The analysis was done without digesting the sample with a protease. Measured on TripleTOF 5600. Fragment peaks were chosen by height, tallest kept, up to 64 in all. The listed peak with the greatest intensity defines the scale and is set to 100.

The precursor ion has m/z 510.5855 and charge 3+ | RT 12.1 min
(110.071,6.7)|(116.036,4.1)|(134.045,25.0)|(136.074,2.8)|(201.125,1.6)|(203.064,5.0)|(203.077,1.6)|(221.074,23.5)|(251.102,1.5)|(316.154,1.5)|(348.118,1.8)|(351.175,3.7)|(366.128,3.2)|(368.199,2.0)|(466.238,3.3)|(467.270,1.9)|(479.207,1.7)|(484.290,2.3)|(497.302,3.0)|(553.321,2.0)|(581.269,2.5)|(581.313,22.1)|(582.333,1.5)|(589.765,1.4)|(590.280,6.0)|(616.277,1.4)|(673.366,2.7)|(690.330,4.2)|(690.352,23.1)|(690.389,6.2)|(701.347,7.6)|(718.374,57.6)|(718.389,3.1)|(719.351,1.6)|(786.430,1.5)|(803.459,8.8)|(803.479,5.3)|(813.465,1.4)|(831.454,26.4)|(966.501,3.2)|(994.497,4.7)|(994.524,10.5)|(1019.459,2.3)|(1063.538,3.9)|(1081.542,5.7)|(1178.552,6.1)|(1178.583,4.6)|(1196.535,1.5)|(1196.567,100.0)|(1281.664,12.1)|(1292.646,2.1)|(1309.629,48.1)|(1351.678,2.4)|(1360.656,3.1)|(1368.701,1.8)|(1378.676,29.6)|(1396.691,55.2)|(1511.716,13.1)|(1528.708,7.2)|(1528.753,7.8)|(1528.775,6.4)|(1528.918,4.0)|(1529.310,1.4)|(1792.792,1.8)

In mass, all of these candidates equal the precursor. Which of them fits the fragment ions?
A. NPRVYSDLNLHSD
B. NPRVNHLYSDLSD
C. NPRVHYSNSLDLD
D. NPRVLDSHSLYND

NPRVNHLYSDLSD, choice B. The number of matched b and y ions is 5 for A, 11 for B, 4 for C and 4 for D.

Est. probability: 99%
Fragment annotation:
- 110.071: imm H
- 116.036: y1-H2O
- 134.045: y1
- 136.074: imm Y
- 203.064: y2-H2O
- 221.074: y2
- 251.102: int(YS)
- 316.154: y3-H2O
- 348.118: int(YSD-H2O)
- 351.175: b3-NH3
- 366.128: int(YSD)
- 368.199: b3
- 467.270: b4
- 553.321: a5
- 581.313: b5
- 590.280: b10-NH3++
- 690.330: b12-NH3++
- 701.347: b6-NH3
- 718.374: b6
- 803.459: a7
- 831.454: b7
- 994.524: b8
- 1063.538: b9-H2O
- 1081.542: b9
- 1178.583: b10-H2O
- 1196.567: b10
- 1292.646: b11-NH3
- 1368.701: a12
- 1378.676: b12-H2O
- 1396.691: b12